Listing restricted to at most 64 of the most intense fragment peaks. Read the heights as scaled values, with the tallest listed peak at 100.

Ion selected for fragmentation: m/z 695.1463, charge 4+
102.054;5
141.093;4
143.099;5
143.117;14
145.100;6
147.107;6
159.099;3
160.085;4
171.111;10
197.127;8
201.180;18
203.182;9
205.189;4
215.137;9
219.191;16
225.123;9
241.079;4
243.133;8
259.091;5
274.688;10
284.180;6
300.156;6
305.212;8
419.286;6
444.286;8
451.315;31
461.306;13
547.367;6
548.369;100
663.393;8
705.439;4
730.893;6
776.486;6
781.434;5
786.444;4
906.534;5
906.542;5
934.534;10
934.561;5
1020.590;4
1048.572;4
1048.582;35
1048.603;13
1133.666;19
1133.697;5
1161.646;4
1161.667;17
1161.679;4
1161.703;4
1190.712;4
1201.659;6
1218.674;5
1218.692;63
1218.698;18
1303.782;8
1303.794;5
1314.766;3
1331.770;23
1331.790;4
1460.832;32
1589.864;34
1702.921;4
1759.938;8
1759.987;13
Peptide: (itraq8)-RPFTQNLGLEELGIELDPK(itraq8) 99%
Formula: C111[13C]14H205N31[15N]2O37
Precursor error: -0.8 ppm
Share of listed intensity explained: 71%
Bonds covered: 15 of 18
Protein: Dihydrolipoyl dehydrogenase, mitochondrial (Dld, O08749)
Taxon: Mus musculus
Stretches of unproven order: P2-F3, T4-Q5, I14-E15
Identified fragments:
102.054;5 <imm E>
141.093;4 <?>
143.099;5 <?>
143.117;14 <internal-LG-CO>
145.100;6 <?>
147.107;6 <?>
159.099;3 <?>
160.085;4 <?>
171.111;10 <internal-LG>
197.127;8 <?>
201.180;18 <?>
203.182;9 <?>
205.189;4 <?>
215.137;9 <internal-LE-CO>
219.191;16 <?>
225.123;9 <internal-LE-H2O>
241.079;4 <internal-EE-H2O>
243.133;8 <internal-LE>
259.091;5 <internal-EE>
274.688;10 <y2^2>
284.180;6 <?>
300.156;6 <internal-GLE>
305.212;8 <intact tag>
419.286;6 <?>
444.286;8 <?>
451.315;31 <y1>
461.306;13 <b1>
547.367;6 <?>
548.369;100 <y2>
663.393;8 <y3>
705.439;4 <b3>
730.893;6 <?>
776.486;6 <y4>
781.434;5 <?>
786.444;4 <?>
906.534;5 <?>
906.542;5 <a5>
934.534;10 <b5>
934.561;5 <?>
1020.590;4 <a6>
1048.572;4 <?>
1048.582;35 <b6>
1048.603;13 <?>
1133.666;19 <a7>
1133.697;5 <?>
1161.646;4 <?>
1161.667;17 <b7>
1161.679;4 <?>
1161.703;4 <?>
1190.712;4 <?>
1201.659;6 <b8-NH3>
1218.674;5 <?>
1218.692;63 <b8>
1218.698;18 <?>
1303.782;8 <a9>
1303.794;5 <?>
1314.766;3 <b9-NH3>
1331.770;23 <b9>
1331.790;4 <?>
1460.832;32 <b10>
1589.864;34 <b11>
1702.921;4 <b12>
1759.938;8 <?>
1759.987;13 <b13>

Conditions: Species: Mus musculus. The sample: material: cultured fibroblast cells; time: 24 h treatment; medium: DMEM with 10% fetal bovine serum; mixed in run: normal NIH-3T3 and Ras-transformed NIH-3T3 cells treated with vehicle (DMSO), geldanamycin, PU-H71 or pochoxime A. Protease for the digest: trypsin. Measurements were performed with TripleTOF 5600 as the instrument.